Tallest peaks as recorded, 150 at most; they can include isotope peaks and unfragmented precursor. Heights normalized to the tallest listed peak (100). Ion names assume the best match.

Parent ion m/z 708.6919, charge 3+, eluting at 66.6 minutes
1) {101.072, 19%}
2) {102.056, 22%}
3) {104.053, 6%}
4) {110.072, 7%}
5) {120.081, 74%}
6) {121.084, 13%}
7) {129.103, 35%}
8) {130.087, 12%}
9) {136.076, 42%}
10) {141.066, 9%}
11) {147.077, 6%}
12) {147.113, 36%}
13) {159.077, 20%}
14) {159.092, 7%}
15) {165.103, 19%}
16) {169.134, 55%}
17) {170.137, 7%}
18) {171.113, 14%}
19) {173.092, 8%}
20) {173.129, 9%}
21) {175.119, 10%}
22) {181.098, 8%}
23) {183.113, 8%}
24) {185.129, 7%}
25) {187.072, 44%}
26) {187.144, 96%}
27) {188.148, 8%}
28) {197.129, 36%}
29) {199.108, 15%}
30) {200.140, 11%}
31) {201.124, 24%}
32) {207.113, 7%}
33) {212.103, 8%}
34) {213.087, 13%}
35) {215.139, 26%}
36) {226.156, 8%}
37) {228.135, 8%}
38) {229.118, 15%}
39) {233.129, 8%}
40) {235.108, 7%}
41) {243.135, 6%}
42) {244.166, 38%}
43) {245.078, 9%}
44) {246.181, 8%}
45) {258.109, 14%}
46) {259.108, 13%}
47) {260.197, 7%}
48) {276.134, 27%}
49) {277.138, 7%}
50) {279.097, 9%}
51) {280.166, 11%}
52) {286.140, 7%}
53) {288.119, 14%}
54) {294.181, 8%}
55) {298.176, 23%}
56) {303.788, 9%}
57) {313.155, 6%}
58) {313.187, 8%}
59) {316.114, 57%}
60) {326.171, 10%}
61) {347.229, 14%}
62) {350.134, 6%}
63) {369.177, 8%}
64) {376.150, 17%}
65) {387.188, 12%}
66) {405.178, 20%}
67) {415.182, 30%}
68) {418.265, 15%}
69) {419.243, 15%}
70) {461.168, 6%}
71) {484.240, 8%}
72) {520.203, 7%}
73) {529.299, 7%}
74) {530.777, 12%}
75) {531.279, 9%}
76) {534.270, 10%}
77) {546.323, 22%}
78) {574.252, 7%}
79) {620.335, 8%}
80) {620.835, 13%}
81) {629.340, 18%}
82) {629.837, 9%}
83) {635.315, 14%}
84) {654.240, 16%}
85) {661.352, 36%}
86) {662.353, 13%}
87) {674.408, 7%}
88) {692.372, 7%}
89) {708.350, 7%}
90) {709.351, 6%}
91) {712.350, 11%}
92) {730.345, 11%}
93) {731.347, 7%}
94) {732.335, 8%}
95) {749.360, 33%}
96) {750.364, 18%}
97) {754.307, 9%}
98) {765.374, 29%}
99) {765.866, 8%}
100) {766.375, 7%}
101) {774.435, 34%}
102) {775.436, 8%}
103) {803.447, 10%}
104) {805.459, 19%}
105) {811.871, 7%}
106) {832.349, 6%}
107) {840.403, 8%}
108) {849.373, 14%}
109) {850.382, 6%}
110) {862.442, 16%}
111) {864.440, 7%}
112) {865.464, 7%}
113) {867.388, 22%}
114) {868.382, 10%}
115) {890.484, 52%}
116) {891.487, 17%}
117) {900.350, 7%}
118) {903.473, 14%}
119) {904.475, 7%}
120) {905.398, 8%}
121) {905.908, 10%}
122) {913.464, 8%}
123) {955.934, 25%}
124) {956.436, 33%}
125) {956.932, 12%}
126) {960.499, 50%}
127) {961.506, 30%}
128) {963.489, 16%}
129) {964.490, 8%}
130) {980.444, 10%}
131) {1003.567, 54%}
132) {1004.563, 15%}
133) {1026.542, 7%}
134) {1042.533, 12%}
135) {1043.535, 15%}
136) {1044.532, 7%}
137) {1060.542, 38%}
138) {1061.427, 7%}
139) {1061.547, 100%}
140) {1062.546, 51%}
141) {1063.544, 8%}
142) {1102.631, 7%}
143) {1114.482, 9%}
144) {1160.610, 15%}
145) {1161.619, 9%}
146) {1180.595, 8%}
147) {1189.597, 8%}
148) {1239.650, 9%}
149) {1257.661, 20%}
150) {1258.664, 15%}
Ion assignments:
101.072 → imm Q
102.056 → imm E
120.081 → imm F
121.084 → imm F isotope
129.103 → y1-H2O
130.087 → y1-NH3
147.113 → y1
201.124 → y4-NH3++
246.181 → y2
259.108 → b2-NH3
276.134 → b2
277.138 → b2 isotope
280.166 → internal SLP-H2O
288.119 → internal TGE
298.176 → internal SLP
347.229 → y3
350.134 → internal FN[Deamidated]S
387.188 → internal VTGE
405.178 → b3
415.182 → internal GELD
418.265 → y4
484.240 → internal PVTGE
520.203 → internal QEFN[Deamidated]
529.299 → y5-NH3
546.323 → y5
620.335 → y12-H2O++
629.340 → y12++
629.837 → y12++ isotope
661.352 → y6
662.353 → y6 isotope
754.307 → b6
774.435 → y7
775.436 → y7 isotope
849.373 → b7-H2O
850.382 → b7-H2O isotope
867.388 → b7
903.473 → y8
904.475 → y8 isotope
960.499 → y9
961.506 → y9 isotope
1043.535 → y10-H2O
1044.532 → y10-H2O isotope
1061.547 → y10
1062.546 → y10 isotope
1063.544 → y10 2nd isotope
1160.610 → y11
1161.619 → y11 isotope
1239.650 → y12-H2O
1257.661 → y12
1258.664 → y12 isotope
Suggested sequence: FQEFN[Deamidated]SLPVTGELDQATVK - high
Mods: deamidation on N5
Elemental formula: C95H146N22O33
Calculated monoisotopic mass: 2123.0423 Da
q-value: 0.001
Precursor neutral mass: 2123.054 Da

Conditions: The specimen is from Actinia fragacea. Experimental condition: extract: SDT buffer protein extract, trypsin digest. The enzyme used for digestion was trypsin. Mass spectrometer Q Exactive HF, fragmentation HCD.